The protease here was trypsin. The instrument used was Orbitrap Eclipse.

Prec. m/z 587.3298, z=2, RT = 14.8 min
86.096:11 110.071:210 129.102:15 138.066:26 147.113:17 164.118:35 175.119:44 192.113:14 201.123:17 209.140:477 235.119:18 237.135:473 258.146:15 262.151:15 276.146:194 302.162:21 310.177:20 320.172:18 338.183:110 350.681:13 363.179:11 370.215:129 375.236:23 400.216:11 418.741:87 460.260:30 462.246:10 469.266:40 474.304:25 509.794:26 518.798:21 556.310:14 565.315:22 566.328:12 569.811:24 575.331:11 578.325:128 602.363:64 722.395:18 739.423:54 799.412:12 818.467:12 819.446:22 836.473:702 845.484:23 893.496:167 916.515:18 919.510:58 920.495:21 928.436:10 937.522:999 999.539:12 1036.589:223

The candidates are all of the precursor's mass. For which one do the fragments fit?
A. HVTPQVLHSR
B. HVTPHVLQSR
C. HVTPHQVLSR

C, which is HVTPHQVLSR.

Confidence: confident
Assignments:
y1	175.12
y2	262.15
y3	375.24
y4	474.30
y5	602.36
y6	739.42
y6++	370.22
y7	836.47
y7++	418.74
y8	937.52
y8++	469.27
y9	1036.59
y9++	518.80
b2	237.14
b3	338.18
b6++	350.68
b7++	400.22
b9	999.54
y6-NH3	722.40
y7-H2O	818.47
y7-NH3	819.45
y8-H2O	919.51
y8-NH3	920.50
y8-H2O++	460.26
y9-H2O++	509.79
b3-H2O	320.17
a2	209.14
p-H2O++	578.33
int(VT)	201.12
int(PH)	235.12
int(PHQ)	363.18
int(PHQV)	462.25
int(PHQVL)	575.33
immonium L/I	86.10
immonium H	110.07